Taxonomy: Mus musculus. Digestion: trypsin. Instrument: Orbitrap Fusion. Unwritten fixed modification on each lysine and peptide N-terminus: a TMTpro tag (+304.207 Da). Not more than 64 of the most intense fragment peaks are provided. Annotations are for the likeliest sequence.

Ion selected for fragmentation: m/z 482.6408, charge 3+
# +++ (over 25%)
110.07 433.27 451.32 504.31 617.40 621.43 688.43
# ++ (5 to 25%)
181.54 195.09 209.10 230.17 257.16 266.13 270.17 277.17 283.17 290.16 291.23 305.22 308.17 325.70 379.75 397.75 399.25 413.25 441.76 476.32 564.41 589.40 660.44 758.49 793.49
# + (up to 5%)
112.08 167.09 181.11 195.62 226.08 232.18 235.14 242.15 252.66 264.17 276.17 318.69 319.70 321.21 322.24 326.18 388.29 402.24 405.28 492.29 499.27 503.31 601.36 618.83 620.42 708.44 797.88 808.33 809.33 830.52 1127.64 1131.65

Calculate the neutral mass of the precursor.
Result 1444.901 Da; calc: (m/z − 1.00728) × 3.

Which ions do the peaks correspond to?
m/z 451.32: y1 +K
m/z 564.41: y2 +L
m/z 621.43: y3 +G
m/z 758.49: y4 +H
m/z 379.75: y4²⁺
m/z 433.27: b1 +Q
m/z 504.31: b2 +A
m/z 617.40: b3 +L
m/z 688.43: b4 +A
m/z 413.25: b5²⁺ +H
m/z 441.76: b6²⁺ +G
m/z 405.28: a1
m/z 476.32: a2
m/z 589.40: a3
m/z 660.44: a4
m/z 167.09: internal HG-CO
m/z 181.11: internal AH-CO
m/z 195.09: internal HG
m/z 209.10: internal AH
m/z 266.13: internal AHG
m/z 308.17: internal HGL
m/z 110.07: imm. H
m/z 305.22: cleaved tag

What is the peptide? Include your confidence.
QALAHGLK
Estimated probability: 99%